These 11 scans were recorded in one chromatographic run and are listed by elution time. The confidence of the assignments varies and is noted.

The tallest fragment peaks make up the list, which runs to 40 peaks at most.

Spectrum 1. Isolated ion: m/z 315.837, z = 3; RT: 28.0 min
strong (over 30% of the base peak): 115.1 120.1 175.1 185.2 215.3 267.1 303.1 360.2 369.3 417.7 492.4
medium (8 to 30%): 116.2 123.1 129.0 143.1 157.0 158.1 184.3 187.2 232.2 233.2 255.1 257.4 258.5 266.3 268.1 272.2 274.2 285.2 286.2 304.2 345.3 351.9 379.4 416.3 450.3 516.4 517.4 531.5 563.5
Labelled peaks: 175.1 y1, 360.2 y3, 516.4 y4, 158.1 y1-NH3, 232.2 y2, 517.4 y4 M+1, 351.9 y6 2+
Possible identities: {"SRDARQGR": "35%"}
Neutral mass: 944.489 Da

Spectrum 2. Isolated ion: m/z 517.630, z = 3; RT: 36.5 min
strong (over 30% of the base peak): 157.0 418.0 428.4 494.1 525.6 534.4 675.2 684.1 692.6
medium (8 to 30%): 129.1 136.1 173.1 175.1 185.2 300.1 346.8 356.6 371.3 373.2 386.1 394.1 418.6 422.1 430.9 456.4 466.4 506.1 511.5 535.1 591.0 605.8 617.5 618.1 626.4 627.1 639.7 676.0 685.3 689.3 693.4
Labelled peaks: 684.1 y12 2+, 157.0 a2 or y1-H2O, 534.4 y9 2+, 418.0 y11 3+ or b8-H2O 2+, 428.4 y7 2+, 494.1 y13 3+, 175.1 y1, 300.1 b3, 591.0 y10 2+, 626.4 y11 2+, 371.3 b4, 689.3 b13 2+, 185.2 b2
Possible identities: {"ALDALPDRSPALRR": "90%"}
From protein: Histidine kinase (KEC54_05010, A0AAX3WL86); Position in protein: 11-24; Neutral mass: 1549.868 Da

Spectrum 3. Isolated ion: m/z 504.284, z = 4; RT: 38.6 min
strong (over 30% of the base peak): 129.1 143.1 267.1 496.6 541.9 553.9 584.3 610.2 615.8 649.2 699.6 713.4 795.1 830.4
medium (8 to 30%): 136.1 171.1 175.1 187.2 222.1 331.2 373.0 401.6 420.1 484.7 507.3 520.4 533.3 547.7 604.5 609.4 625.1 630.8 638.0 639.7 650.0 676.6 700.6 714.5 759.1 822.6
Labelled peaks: nothing assigned
Possible identities: unidentified
Neutral mass: 2013.107 Da

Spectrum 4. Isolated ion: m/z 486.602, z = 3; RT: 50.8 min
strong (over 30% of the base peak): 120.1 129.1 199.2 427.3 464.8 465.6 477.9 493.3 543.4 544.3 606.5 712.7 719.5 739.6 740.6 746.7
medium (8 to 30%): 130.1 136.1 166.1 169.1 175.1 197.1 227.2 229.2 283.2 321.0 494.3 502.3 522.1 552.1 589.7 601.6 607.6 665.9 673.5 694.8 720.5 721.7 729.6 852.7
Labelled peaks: 543.4 b5, 493.3 y4, 606.5 y5, 120.1 Imm-F, 719.5 y6, 739.6 b7, 129.1 a1, 544.3 b5 M+1, 607.6 y5 M+1, 175.1 y1, 494.3 y4 M+1, 852.7 b8, 720.5 y6 M+1, 321.0 b6 2+
Possible identities: {"RAEGEPVLLFNGR": "80%"}
Neutral mass: 1456.784 Da

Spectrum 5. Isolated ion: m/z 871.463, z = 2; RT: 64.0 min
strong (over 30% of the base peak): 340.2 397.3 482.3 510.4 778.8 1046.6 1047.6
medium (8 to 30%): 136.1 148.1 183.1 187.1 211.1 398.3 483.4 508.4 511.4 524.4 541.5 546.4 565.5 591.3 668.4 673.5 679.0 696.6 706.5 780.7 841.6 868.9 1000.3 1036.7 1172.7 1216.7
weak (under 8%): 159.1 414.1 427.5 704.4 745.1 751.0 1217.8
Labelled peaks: 1046.6 y10, 778.8 y15 2+, 1047.6 y10 M+1, 397.3 b4, 136.1 Imm-Y, 541.5 y5, 508.4 b5-H2O, 1216.7 y12, 696.6 b7, 668.4 a7, 524.4 y5-NH3, 398.3 b4 M+1, 187.1 b2, 673.5 y13 2+, 427.5 y4-NH3, 704.4 y6, 159.1 a2, 1217.8 y12 M+1
Possible identities: {"SVPIEGIPSSAYPTPAR": "60%"}
Neutral mass: 1740.911 Da

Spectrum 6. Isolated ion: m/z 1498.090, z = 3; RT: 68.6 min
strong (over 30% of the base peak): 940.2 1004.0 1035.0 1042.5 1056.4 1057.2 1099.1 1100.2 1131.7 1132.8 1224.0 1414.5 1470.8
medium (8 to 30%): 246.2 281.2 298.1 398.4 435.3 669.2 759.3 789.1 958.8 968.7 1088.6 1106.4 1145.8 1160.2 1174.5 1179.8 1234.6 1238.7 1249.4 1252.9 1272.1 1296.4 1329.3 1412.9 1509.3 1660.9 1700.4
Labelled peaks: nothing assigned
Possible identities: unassigned
Neutral mass: 4491.248 Da

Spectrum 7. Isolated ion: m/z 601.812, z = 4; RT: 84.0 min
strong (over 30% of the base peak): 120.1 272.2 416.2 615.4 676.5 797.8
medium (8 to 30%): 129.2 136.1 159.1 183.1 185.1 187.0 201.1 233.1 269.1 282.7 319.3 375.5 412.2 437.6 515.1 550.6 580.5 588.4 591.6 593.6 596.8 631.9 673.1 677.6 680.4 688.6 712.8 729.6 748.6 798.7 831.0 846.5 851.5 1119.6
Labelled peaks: nothing assigned
Possible identities: unassigned
Neutral mass: 2403.219 Da

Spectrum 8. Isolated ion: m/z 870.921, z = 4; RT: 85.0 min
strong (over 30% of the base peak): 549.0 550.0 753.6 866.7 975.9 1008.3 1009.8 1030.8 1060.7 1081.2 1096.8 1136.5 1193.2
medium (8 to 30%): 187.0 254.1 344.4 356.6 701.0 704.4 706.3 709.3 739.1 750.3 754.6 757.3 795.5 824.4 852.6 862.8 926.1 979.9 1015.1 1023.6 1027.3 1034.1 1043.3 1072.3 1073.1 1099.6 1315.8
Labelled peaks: nothing assigned
Possible identities: unidentified
Neutral mass: 3479.655 Da

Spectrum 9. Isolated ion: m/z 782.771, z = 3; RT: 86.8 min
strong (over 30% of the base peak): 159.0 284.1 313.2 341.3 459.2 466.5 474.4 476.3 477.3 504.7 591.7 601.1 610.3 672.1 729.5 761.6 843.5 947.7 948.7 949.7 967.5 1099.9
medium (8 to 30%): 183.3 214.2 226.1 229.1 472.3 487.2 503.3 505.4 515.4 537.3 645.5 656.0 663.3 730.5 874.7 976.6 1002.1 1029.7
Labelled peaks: 601.1 b13-H2O 2+, 729.5 y7, 843.5 y8, 610.3 b13 2+, 159.0 Imm-W, 730.5 y7 M+1, 874.7 b9, 515.4 y9 2+, 1029.7 y9
Possible identities: {"LGVLHALVASGVTVWNGPSAIER": "90%"}
From protein: RimK family alpha-L-glutamate ligase (KEC54_10370, A0AAX3WNW4); Position in protein: 76-98; Neutral mass: 2345.291 Da

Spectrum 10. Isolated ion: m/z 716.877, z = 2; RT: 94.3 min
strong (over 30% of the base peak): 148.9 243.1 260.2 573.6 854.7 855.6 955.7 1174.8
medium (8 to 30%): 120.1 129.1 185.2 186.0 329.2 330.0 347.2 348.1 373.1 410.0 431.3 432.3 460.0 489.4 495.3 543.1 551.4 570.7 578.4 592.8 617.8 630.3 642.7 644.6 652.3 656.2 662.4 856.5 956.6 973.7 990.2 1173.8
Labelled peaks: nothing assigned
Possible identities: no confident match
Neutral mass: 1431.739 Da

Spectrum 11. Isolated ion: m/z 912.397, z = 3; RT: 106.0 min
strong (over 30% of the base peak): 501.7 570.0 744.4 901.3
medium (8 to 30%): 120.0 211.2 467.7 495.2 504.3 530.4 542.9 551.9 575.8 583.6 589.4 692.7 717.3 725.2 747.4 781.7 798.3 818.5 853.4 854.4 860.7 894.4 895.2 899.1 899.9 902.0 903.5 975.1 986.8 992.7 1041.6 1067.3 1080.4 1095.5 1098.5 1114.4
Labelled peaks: nothing assigned
Possible identities: unidentified
Neutral mass: 2734.169 Da

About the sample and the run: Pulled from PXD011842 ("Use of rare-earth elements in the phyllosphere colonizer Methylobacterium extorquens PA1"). Species: Methylorubrum extorquens PA1. Experimental condition: strain: PA1; material: bacterial cells. Digest: trypsin. Measured on Orbitrap Fusion (HCD). Fragment m/z values are accurate only to about 0.5.